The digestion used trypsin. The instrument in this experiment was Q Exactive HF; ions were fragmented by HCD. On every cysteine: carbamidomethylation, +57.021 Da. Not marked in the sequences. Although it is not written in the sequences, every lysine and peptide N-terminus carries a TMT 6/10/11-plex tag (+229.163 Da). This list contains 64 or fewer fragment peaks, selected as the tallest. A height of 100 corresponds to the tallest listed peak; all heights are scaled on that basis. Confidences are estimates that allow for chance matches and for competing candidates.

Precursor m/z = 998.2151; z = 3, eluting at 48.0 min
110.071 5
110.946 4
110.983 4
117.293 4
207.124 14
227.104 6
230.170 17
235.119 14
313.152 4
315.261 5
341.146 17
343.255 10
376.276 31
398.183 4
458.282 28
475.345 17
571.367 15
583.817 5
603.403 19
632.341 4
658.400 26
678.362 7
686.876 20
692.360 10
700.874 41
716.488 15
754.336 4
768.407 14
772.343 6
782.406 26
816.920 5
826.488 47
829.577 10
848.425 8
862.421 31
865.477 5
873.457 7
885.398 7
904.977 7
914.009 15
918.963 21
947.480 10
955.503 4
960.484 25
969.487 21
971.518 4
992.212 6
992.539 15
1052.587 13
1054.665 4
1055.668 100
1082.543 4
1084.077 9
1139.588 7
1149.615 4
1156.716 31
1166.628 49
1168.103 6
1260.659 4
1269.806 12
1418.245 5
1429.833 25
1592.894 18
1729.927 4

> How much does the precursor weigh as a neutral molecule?
2991.623 Da = 3 × (m/z − 1.00728).

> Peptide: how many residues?
Residue count: 22.

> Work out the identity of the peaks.
* 376.276 = y1+
* 475.345 = y2+
* 603.403 = y3+
* 716.488 = y4+
* 829.577 = y5+
* 1055.668 = y7+
* 1156.716 = y8+
* 1269.806 = y9+
* 1429.833 = y10+
* 1592.894 = y11+
* 865.477 = y12++
* 914.009 = y13++
* 1084.077 = y16++
* 343.255 = b1+
* 458.282 = b2+
* 571.367 = b3+
* 658.400 = b4+
* 826.488 = b6+
* 1052.587 = b8+
* 1166.628 = b9+
* 700.874 = b11++
* 782.406 = b12++
* 862.421 = b13++
* 918.963 = b14++
* 969.487 = b15++
* 1082.543 = b17++
* 692.360 = b11-NH3++
* 960.484 = b15-H2O++
* 315.261 = a1+
* 992.212 = prec-H2O+++
* 992.539 = prec-NH3+++
* 207.124 = internal PH-CO
* 227.104 = internal PE
* 235.119 = internal PH
* 341.146 = internal PEN
* 398.183 = internal PHY
* 772.343 = internal PHYCLT
* 110.071 = imm. H
* 230.170 = tag ion

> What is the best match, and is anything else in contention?
IDISPAPENPHYCLTPELLQVK
Match confidence: near certain

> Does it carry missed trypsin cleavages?
The peptide contains none.

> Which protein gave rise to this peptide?
Dedicator of cytokinesis 7 (Dock7, A0A8I6ACL2), residues 511 to 532; the same sequence is also encoded elsewhere (other genes: 2).

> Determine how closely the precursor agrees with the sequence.
We calculate m/z 998.2121, so the error is +3.0 ppm.